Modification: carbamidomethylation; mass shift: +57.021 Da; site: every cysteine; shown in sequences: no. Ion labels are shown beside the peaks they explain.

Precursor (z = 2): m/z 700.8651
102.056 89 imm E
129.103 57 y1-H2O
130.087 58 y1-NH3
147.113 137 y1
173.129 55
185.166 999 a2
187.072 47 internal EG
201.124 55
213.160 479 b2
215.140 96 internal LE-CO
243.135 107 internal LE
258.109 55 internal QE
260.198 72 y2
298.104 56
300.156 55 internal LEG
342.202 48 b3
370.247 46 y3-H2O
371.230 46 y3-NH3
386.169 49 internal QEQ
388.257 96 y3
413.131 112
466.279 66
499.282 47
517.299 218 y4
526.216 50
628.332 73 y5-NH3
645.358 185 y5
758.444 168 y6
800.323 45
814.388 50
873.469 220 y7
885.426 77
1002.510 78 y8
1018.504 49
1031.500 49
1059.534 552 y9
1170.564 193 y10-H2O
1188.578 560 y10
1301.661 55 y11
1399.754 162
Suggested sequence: VLEGEDLQEQIK - almost certain, 99%
PTMs: none
Elemental formula: C60H101N15O23
Mass error: -2.7 ppm
Intensity explained: 85%
Protein: Protein translocase subunit SecA (secA, A0ABY3Z7G9)
Position in protein: 673-684
Organism: Streptomyces rimosus
Precursor neutral mass: 1399.716 Da
Residues the ladder does not order: none

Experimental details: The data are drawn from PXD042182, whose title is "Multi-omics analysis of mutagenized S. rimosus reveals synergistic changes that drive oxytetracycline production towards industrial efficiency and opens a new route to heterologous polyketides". This sample is of Streptomyces rimosus subsp. rimosus origin. Conditions of this sample: material: cells. Cleaved with trypsin. What were the spectra measured on? Q Exactive HF. Fragment m/z values are singly charged equivalents where a charge could be assigned, and as recorded otherwise.